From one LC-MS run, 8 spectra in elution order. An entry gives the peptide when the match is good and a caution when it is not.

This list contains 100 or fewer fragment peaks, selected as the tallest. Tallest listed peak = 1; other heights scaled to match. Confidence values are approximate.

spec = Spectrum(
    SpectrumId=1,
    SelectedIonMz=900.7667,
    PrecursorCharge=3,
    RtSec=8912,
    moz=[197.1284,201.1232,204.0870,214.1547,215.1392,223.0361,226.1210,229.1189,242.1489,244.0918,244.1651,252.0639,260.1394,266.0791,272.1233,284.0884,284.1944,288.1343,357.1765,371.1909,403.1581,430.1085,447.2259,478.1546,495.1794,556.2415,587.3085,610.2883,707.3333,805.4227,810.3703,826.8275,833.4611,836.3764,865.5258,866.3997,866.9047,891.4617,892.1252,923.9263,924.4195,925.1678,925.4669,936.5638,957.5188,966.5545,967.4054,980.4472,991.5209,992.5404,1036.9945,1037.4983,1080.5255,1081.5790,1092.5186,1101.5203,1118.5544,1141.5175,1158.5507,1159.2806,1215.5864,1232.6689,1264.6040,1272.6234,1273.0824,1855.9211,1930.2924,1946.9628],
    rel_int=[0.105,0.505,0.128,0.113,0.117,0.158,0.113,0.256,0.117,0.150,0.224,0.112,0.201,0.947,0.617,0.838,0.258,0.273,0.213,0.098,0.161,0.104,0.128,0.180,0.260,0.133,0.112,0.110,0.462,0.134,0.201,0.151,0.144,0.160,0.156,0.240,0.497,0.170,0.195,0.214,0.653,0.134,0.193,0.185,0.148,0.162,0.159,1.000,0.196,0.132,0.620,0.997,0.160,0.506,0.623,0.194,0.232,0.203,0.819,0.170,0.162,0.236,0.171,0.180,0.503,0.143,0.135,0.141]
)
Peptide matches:
- GVDLDQLLDLSH(+57.02)EQLMELVC(+57.02)C(+57.02)R [weak]
- GVDLDQLLDLSHE(+57.02)QLMELVC(+57.02)C(+57.02)R [very weak]
Localization is not certain.
Interpreted peaks (top candidate): b3 at 272.1233; internal LDQ at 357.1765; internal EQL at 371.1909; y3-NH3 at 478.1546; y3 at 495.1794; b6-H2O at 610.2883; y5 at 707.3333; y6 at 836.3764; y13^2 at 866.3997; y13^2 iso1 at 866.9047; y14^2 at 923.9263; y7 at 967.4054; y15^2 at 980.4472; y16^2 at 1036.9945; y16^2 iso1 at 1037.4983; y17-NH3^2 at 1092.5186; y18^2 at 1158.5507; y20^2 at 1272.6234

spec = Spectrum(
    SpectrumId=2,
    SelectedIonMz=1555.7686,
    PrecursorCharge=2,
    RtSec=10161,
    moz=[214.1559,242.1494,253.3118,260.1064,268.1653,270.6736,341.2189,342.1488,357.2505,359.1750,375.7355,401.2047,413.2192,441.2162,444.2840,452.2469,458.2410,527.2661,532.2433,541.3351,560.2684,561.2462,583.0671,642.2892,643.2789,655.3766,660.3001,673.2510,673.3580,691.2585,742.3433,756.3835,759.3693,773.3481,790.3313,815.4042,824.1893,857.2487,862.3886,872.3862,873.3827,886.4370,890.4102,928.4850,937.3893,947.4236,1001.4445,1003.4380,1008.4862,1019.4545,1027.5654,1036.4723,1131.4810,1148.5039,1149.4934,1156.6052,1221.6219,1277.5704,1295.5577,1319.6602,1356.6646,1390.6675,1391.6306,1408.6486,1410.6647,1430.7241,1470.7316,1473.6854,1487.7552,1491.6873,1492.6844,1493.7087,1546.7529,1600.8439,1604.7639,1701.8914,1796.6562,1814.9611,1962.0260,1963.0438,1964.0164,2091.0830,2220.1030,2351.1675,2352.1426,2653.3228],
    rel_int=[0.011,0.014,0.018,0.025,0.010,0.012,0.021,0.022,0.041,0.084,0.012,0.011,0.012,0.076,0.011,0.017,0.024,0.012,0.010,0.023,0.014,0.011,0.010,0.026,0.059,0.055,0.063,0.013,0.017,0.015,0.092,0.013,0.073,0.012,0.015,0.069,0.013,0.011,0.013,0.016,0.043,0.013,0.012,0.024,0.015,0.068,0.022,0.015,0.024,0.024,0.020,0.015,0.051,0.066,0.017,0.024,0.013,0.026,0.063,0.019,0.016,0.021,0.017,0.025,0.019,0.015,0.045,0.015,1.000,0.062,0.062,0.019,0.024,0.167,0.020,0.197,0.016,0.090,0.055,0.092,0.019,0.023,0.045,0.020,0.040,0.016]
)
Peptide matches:
- QMVVSDVMEEFLTIPAYEVLC(+57.02)NPSPKL isolated at M+1 [very strong]
Interpreted peaks: b2 at 260.1064; b3-NH3 at 342.1488; y3 at 357.2505; b3 at 359.1750; internal VVSD at 401.2047; b4-NH3 at 441.2162; y4 at 444.2840; b4 at 458.2410; b5-H2O at 527.2661; y5 at 541.3351; internal PAYEV at 560.2684; b6-H2O at 642.2892; b6-NH3 at 643.2789; y6 at 655.3766; b6 at 660.3001; internal PAYEVL at 673.3580; b7-NH3 at 742.3433; b7 at 759.3693; y7 at 815.4042; b8-NH3 at 873.3827; b8 at 890.4102; y8 at 928.4850; b9-H2O at 1001.4445; b9 at 1019.4545; y9 at 1027.5654; b10-NH3 at 1131.4810; b10 at 1148.5039; y10 at 1156.6052; b11-H2O at 1277.5704; b11 at 1295.5577; y11 at 1319.6602; b12-NH3 at 1391.6306; b12 at 1408.6486; y13-NH3 at 1470.7316; y13 at 1487.7552; b13-H2O at 1491.6873; b13-NH3 at 1492.6844; p-NH3^2 at 1546.7529; y14 at 1600.8439; b14-H2O at 1604.7639; y15 at 1701.8914; y16 at 1814.9611; y17 at 1962.0260; y17 iso1 at 1963.0438; y18 at 2091.0830; y19 at 2220.1030; y20 at 2351.1675

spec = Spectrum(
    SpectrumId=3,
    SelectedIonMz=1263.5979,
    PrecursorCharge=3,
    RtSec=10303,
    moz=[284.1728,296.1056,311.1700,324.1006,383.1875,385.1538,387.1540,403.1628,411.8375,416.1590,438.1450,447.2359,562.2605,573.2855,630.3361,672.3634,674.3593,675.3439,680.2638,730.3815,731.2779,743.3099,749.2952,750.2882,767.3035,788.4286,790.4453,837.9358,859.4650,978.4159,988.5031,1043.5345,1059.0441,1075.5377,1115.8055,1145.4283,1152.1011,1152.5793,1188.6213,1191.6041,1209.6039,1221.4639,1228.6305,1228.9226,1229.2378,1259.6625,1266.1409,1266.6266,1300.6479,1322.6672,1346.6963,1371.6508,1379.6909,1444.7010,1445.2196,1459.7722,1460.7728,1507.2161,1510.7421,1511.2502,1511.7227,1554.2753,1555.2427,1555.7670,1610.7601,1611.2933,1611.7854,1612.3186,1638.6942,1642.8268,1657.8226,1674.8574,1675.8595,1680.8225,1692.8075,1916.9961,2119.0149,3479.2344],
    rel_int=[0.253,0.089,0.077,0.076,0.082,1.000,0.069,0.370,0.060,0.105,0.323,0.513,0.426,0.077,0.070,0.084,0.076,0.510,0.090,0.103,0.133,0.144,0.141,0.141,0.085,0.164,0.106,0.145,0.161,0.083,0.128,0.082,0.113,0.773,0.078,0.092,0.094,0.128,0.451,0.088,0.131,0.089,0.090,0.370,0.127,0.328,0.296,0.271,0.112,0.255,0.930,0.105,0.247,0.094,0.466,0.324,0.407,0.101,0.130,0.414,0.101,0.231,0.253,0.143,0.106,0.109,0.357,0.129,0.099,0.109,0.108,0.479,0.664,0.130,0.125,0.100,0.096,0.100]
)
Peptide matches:
- ELC(+57.02)YNSMMNLLDGEAEQ(+0.98)ISQLSALSEAILDYHK isolated at M+2 [strong]
Interpreted peaks: y2 at 284.1728; internal C(+57.02)Y-CO at 296.1056; internal C(+57.02)Y at 324.1006; b3-H2O at 385.1538; internal GEAE at 387.1540; b3 at 403.1628; internal DYH at 416.1590; internal C(+57.02)YN at 438.1450; y3 at 447.2359; y4 at 562.2605; y11^2 at 630.3361; y5 at 675.3439; b5 at 680.2638; y13^2 at 730.3815; b6-H2O at 749.2952; b6-NH3 at 750.2882; b6 at 767.3035; y6 at 788.4286; y15^2 at 837.9358; y7 at 859.4650; y8 at 988.5031; y19^2 at 1059.0441; y9 at 1075.5377; y10 at 1188.6213; y22^2 at 1209.6039; y11 at 1259.6625; y23^2 at 1266.1409; y24^2 at 1322.6672; y12 at 1346.6963; y25^2 at 1379.6909; y26^2 at 1445.2196; y13 at 1459.7722; y13 iso1 at 1460.7728; y27^2 at 1510.7421; y27^2 iso1 at 1511.2502; y28^2 at 1554.2753; y29^2 at 1611.2933; y29^2 iso1 at 1611.7854; y15-NH3 at 1657.8226; y15 at 1674.8574; y15 iso1 at 1675.8595; y30^2 at 1692.8075; y17 at 1916.9961

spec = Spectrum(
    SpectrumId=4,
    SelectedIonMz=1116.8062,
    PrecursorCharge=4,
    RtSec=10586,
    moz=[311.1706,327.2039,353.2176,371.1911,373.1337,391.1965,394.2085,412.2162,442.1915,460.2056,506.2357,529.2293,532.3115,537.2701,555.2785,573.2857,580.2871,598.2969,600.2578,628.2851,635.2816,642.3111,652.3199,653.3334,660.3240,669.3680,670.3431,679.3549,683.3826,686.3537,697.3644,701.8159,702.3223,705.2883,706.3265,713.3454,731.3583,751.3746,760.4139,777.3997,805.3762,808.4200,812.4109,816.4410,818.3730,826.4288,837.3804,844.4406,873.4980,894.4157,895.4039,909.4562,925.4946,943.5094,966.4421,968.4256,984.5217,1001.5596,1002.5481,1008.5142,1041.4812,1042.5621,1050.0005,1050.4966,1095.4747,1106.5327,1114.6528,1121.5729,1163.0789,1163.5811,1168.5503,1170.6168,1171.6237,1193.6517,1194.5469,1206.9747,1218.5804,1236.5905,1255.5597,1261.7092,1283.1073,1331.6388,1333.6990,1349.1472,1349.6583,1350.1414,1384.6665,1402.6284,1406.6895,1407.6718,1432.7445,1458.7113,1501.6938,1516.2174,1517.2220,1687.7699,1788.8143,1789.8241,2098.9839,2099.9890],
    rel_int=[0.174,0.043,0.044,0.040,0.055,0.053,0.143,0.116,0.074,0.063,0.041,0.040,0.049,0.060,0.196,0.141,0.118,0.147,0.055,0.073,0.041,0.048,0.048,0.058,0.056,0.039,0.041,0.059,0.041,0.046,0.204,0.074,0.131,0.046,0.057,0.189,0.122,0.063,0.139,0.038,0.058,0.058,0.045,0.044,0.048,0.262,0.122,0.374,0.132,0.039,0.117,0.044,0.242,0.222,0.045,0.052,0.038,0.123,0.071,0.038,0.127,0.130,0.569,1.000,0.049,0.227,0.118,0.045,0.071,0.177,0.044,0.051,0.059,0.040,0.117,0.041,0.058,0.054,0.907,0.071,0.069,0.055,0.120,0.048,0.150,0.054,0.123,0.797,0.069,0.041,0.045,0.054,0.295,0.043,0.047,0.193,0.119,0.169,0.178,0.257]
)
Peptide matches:
- GTTAELSALVVQYVNFADQELLPAAATWVFPTYGMMQYHK isolated at M+3 [strong]
Interpreted peaks: internal PAAA at 311.1706; internal VVQ at 327.2039; internal LPAA at 353.2176; internal QEL at 371.1911; internal DQE at 373.1337; internal VQY at 391.1965; internal PAAAT at 412.2162; b5-H2O at 442.1915; b5 at 460.2056; y8^2 at 529.2293; b6-H2O at 555.2785; b6 at 573.2857; internal PAAATW at 598.2969; y10^2 at 628.2851; b7-H2O at 642.3111; b7 at 660.3240; y11^2 at 701.8159; y11^2 iso1 at 702.3223; y5 at 706.3265; b8-H2O at 713.3454; b8 at 731.3583; a9 at 816.4410; b9-H2O at 826.4288; y6 at 837.3804; b9 at 844.4406; b10-H2O at 925.4946; b10 at 943.5094; y18-NH3^2 at 1041.4812; b11 at 1042.5621; y18^2 at 1050.0005; y18^2 iso1 at 1050.4966; y19^2 at 1106.5327; y20^2 at 1163.0789; y20^2 iso1 at 1163.5811; b12 at 1170.6168; b12 iso1 at 1171.6237; y21-H2O^2 at 1218.5804; y10 at 1255.5597; y22-NH3^2 at 1283.1073; b13 at 1333.6990; y23^2 at 1349.1472; y23^2 iso1 at 1349.6583; y24^2 at 1384.6665; y11 at 1402.6284; b14 at 1432.7445; y12 at 1501.6938; y13 at 1687.7699; y14 at 1788.8143; y14 iso1 at 1789.8241; y18 at 2098.9839; y18 iso1 at 2099.9890

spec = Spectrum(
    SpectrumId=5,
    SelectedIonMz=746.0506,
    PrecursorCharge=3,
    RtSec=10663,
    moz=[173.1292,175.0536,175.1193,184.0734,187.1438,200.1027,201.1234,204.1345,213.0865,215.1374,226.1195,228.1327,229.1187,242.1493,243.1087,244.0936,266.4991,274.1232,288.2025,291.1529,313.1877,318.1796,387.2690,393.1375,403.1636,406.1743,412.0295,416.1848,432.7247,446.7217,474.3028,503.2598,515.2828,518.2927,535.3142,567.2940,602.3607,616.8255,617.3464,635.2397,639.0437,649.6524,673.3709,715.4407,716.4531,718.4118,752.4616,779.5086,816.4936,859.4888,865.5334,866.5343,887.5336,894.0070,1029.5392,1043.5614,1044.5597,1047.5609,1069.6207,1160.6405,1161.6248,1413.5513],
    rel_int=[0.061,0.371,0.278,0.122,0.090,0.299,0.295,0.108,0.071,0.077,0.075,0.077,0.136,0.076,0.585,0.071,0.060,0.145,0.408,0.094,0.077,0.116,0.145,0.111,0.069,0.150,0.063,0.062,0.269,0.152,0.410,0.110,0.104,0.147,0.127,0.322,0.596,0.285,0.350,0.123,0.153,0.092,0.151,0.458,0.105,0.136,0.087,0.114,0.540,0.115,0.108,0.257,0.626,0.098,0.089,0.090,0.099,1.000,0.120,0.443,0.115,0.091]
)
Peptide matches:
- (+43.01)-AQYNDLQSLLC(+57.02)ATLQSVLR [strong]
Interpreted peaks: internal SL-CO at 173.1292; y1 at 175.1193; internal TL-CO at 187.1438; internal SL at 201.1234; internal TL at 215.1374; internal DL at 229.1187; internal LQ at 242.1493; b2 at 243.1087; internal LC(+57.02) at 274.1232; y2 at 288.2025; y3 at 387.2690; internal YND at 393.1375; b3 at 406.1743; y4 at 474.3028; y9-H2O^2 at 515.2828; y5 at 602.3607; b5 at 635.2397; y6 at 715.4407; y7 at 816.4936; y8 at 887.5336; y9-H2O at 1029.5392; y9 at 1047.5609; y10 at 1160.6405

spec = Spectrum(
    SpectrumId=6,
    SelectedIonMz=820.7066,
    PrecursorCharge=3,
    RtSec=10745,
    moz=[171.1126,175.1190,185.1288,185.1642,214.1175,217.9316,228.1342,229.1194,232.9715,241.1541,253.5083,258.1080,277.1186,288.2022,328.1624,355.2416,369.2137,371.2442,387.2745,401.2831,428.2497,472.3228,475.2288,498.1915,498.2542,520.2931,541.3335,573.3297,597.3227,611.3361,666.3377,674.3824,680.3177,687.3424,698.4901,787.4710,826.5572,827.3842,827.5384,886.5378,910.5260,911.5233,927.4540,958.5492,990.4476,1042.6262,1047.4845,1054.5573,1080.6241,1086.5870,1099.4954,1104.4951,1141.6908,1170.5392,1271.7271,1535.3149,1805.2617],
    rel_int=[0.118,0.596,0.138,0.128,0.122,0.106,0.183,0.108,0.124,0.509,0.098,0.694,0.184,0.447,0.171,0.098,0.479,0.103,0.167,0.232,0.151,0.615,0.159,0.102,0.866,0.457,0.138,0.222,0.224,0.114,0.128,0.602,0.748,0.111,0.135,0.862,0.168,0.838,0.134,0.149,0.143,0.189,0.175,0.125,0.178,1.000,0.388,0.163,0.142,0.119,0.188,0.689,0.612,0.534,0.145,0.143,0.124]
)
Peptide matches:
- (+43.01)-GLNFMIHADGAWGGYFC(+57.02)TMLR [moderate]
Interpreted peaks: y1 at 175.1190; b2 at 214.1175; y2 at 288.2022; b3 at 328.1624; b4 at 475.2288; y4 at 520.2931; y5 at 680.3177; y6 at 827.3842; b8 at 927.4540; y7 at 990.4476; y8 at 1047.4845; b10 at 1099.4954; y9 at 1104.4951; b11 at 1170.5392

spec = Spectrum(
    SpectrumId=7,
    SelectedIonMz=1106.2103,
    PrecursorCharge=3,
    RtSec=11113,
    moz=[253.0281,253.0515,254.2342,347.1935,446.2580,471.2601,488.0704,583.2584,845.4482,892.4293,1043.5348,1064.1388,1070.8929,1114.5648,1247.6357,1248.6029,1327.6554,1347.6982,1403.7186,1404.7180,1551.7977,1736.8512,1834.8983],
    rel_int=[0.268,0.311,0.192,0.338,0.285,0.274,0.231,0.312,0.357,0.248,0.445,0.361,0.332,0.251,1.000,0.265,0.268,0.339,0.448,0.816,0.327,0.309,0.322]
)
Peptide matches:
- TFMEALQAGADISMIGQFGVGFYSAYLVAEK isolated at M+2 [weak]
Interpreted peaks: y3 at 347.1935; y4 at 446.2580; b8 at 892.4293; y9 at 1043.5348; y11 at 1247.6357; b12 at 1248.6029; y13 at 1403.7186; y13 iso1 at 1404.7180

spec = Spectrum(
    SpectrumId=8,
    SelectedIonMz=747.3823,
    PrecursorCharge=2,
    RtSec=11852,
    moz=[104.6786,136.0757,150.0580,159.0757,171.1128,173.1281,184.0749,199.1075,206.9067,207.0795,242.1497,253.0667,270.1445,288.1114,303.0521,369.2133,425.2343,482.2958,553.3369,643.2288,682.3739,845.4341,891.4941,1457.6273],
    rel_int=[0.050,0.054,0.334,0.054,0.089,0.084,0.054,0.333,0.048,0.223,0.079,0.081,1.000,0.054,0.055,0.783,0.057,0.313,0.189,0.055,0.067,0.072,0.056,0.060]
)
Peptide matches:
- (+27.99)-AVAVIAEYLESLGM [strong]
Interpreted peaks: Imm-Y at 136.0757; y1 at 150.0580; a2 at 171.1128; b2 at 199.1075; y2 at 207.0795; a3 at 242.1497; b3 at 270.1445; b4 at 369.2133; b5 at 482.2958; b6 at 553.3369; b7 at 682.3739; b8 at 845.4341

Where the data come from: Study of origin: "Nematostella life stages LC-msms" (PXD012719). The sample material stems from Nematostella vectensis. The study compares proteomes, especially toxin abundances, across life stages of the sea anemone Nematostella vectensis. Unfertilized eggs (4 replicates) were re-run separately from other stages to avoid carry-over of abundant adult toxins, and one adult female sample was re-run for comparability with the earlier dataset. Proteins were subjected to digestion with trypsin. Acquisition: HCD on Q Exactive.